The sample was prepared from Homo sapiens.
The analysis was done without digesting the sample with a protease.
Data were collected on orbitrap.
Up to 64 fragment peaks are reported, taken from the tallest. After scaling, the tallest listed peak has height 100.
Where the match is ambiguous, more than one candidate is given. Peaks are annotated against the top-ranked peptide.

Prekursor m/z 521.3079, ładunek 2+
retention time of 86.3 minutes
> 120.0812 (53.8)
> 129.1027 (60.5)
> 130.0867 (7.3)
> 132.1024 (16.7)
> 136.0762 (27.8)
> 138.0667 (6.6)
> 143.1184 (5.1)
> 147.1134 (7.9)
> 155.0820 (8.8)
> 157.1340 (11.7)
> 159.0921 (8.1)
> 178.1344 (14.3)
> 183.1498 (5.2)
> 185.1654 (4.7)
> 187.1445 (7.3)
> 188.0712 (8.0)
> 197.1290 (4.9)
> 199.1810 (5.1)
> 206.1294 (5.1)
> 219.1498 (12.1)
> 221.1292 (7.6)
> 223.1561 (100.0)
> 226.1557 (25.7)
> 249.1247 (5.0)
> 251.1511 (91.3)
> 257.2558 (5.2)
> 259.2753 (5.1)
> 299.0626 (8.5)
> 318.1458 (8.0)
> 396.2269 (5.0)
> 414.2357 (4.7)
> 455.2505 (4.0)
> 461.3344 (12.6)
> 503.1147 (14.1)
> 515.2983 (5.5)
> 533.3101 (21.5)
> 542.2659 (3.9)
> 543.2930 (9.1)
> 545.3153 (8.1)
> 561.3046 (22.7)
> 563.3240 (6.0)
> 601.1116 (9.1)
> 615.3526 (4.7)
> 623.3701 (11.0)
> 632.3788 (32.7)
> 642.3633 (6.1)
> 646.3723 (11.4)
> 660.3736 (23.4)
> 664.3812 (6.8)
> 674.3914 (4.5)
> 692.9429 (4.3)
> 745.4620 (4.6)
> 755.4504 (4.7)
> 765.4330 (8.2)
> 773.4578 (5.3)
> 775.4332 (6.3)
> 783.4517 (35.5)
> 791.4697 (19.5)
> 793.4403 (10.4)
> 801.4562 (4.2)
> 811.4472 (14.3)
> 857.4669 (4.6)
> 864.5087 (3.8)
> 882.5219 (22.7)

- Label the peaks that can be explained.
  132.1024 [y_1 +L], 791.4697 [y_7], 251.1511 [b_2 +HL], 664.3812 [b_6], 811.4472 [b_7 +F], 773.4578 [y_7-H2O], 545.3153 [b_5-H2O], 646.3723 [b_6-H2O], 793.4403 [b_7-H2O], 223.1561 [a_2], 783.4517 [a_7], 414.2357 [internal-PKST], 561.3046 [internal-PKSTF], 660.3736 [internal-PKSTFV], 120.0812 [imm(F)]

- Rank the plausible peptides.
  1. HLPKSTFVL (0.99)

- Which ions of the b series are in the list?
  b2, b6 and b7.